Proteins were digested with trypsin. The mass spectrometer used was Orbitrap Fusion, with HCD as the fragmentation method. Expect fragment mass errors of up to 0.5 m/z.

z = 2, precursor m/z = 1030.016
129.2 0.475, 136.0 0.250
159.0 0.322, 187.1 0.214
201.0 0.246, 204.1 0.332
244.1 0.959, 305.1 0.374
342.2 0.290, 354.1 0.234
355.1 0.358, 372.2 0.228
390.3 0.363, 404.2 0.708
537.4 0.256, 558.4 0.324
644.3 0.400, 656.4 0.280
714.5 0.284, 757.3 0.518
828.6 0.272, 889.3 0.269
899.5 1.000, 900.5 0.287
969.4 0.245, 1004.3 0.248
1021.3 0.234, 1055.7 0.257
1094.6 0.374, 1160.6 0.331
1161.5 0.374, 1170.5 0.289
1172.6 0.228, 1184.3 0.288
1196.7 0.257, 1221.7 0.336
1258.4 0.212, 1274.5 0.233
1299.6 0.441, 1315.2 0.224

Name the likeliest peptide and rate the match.
(ac)-MMVLDKEDGVPMLSVQPK - 0.99

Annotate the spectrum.
244.1,y2+
372.2,y3+
558.4,y5+
899.5,y8+
1055.7,y10+
1170.5,y11+
1299.6,y12+
714.5,y13++
828.6,y15++
305.1,b2+
404.2,b3+
889.3,b7+
1004.3,b8+
1160.6,b10+
129.2,y1-H2O+
354.1,y3-H2O+
1021.3,parent-H2O++
900.5,y8+ iso1

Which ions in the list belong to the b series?
b2, b3, b7, b8 and b10.

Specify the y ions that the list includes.
y2, y3, y5, y8, y10, y11, y12, y13 and y15.